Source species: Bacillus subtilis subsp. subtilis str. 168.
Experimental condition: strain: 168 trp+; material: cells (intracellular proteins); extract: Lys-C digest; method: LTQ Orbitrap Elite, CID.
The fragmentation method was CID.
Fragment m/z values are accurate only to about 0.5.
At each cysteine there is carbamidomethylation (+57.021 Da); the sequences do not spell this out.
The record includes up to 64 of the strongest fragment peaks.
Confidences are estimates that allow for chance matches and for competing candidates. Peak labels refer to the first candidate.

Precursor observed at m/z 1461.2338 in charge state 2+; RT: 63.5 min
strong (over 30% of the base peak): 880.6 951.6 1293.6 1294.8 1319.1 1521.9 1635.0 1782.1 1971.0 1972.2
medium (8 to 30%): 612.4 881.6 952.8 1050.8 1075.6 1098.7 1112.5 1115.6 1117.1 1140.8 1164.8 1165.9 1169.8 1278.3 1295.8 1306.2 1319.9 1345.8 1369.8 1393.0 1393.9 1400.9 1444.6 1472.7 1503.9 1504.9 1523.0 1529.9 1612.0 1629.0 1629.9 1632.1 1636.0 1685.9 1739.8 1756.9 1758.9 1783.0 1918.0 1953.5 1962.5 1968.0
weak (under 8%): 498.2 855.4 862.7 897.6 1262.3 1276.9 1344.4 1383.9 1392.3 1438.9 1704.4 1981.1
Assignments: {"y(4)+": 498.2, "y(8)-H2O+": 862.7, "y(8)+": 880.6, "y(8)+ 13C": 881.6, "b(9)+": 897.6, "y(9)+": 951.6, "y(9)+ 13C": 952.8, "y(10)+": 1050.8, "b(11)+": 1140.8, "y(11)+": 1164.8, "y(11)+ 13C": 1165.9, "y(12)-NH3+": 1276.9, "y(12)+": 1293.6, "y(12)+ 13C": 1294.8, "y(24)++": 1319.1, "b(13)-NH3+": 1383.9, "y(13)+": 1393.0, "y(13)+ 13C": 1393.9, "b(13)+": 1400.9, "y(14)-H2O+": 1503.9, "y(14)-NH3+": 1504.9, "y(14)+": 1521.9, "y(14)+ 13C": 1523.0, "b(14)+": 1529.9, "b(15)-NH3+": 1612.0, "b(15)+": 1629.0, "b(15)+ 13C": 1629.9, "y(15)+": 1635.0, "y(15)+ 13C": 1636.0, "y(16)+": 1782.1, "y(16)+ 13C": 1783.0, "y(17)+": 1968.0, "b(18)+": 1971.0, "b(18)+ 13C": 1972.2}
Suggested sequence: AITPNVDADGWFIEVENVAPTALYTSK
Confidence: firm
Other contenders: none in contention
Mods: none
Calculated monoisotopic mass: 2920.4495 Da
Precursor mass error: +1.2 ppm
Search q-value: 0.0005
Protein: Uncharacterized protein YycD (yycD, P37480)
Residues: 6-32
Species: Bacillus subtilis
Observed mass: 2920.453 Da
Cleavage: one end was not made by the enzyme
Residues whose order the peaks leave open: A1-T3, P4-D9, P20-L23, Y24-K27